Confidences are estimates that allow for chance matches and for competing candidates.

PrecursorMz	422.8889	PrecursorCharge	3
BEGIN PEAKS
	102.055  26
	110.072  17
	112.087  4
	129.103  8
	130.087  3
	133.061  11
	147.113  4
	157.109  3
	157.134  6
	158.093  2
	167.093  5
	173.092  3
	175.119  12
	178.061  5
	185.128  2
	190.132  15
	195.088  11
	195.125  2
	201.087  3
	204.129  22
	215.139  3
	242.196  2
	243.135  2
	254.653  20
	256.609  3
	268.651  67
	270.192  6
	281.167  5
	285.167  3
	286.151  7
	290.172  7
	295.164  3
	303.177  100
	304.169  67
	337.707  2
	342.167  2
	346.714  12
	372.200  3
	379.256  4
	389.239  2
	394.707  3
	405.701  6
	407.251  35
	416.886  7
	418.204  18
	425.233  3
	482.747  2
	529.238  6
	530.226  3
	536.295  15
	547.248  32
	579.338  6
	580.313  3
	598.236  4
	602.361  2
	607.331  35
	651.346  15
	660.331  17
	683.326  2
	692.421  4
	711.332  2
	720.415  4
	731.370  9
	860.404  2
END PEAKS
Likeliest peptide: RLHEAIEDQR (0.99)
Elemental formula: C52H87N19O18; Calculated mass: 1265.6476 Da; Bonds covered: 8 of 9; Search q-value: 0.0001; Residues the ladder does not order: R1-L2
Peaks accounted for: 102.055 imm E, 110.072 imm H, 112.087 imm R-NH3, 157.109 y1-H2O, 157.134 AI-CO internal, 158.093 y1-NH3, 173.092 EA-CO internal, 175.119 y1, 185.128 AI internal, 195.125 b3-H2O++, 201.087 EA internal, 204.129 b3++, 215.139 IE-CO internal, 242.196 a2, 243.135 IE internal, 268.651 b4++, 270.192 b2, 285.167 y2-H2O, 286.151 y2-NH3, 295.164 b5-H2O++, 303.177 y2, 304.169 b5++, 379.256 a3, 389.239 b3-H2O, 407.251 b3, 416.886 prec-H2O+++, 418.204 y3, 425.233 b7++, 482.747 b8++, 529.238 y4-H2O, 530.226 y4-NH3, 536.295 b4, 547.248 y4, 579.338 a5, 607.331 b5, 660.331 y5, 692.421 a6, 720.415 b6, 731.370 y6, 860.404 y7

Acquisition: Biological source: Methylocystis hydrogenophila. Experimental condition: strain: SC2; material: cells. Proteolysis: trypsin. Mass spectrometer: Q Exactive.